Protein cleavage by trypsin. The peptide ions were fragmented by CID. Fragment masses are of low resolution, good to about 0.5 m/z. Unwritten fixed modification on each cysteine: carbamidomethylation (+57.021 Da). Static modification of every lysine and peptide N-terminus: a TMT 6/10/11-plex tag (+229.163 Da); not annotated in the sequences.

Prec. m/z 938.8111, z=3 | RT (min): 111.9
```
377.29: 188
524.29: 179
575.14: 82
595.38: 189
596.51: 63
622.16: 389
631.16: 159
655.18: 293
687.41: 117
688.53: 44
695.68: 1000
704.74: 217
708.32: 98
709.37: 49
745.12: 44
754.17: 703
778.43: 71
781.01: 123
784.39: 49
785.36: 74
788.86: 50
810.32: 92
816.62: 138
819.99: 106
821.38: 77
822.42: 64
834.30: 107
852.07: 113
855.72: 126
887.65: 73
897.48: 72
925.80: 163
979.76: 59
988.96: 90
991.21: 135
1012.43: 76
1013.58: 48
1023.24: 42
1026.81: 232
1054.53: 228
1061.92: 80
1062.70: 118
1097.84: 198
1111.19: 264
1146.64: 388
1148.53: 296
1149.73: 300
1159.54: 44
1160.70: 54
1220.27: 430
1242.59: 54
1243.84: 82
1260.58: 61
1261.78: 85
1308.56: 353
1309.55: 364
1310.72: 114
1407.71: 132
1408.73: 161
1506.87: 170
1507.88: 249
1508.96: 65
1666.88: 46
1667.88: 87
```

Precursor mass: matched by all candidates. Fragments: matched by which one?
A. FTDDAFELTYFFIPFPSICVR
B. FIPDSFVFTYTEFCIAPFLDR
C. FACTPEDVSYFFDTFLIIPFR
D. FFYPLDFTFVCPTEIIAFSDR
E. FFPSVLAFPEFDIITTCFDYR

The answer is D. Matching the b and y ions to the spectrum gives 4 for A, 4 for B, 4 for C, 19 for D and 5 for E.

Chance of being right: 99%
Interpreted peaks: y3 or b1 377.29 | y4 or b2 524.29 | y10(2+) 575.14 | y5 595.38 | y5+i 596.51 | b8(2+) 631.16 | y11(2+) 655.18 | b3 687.41 | b3+i 688.53 | y12(2+) or b9(2+) 704.74 | y6 708.32 | y6+i 709.37 | b10-H2O(2+) 745.12 | b10(2+) 754.17 | b4 784.39 | y7 821.38 | b11(2+) 834.30 | b5 897.48 | b6 1012.43 | b6+i 1013.58 | y10 1148.53 | b7 1159.54 | b8-H2O 1242.59 | b8 1260.58 | y11 1308.56 | y11+i 1309.55 | y12 or b9 1407.71 | b10 1506.87 | b11 1666.88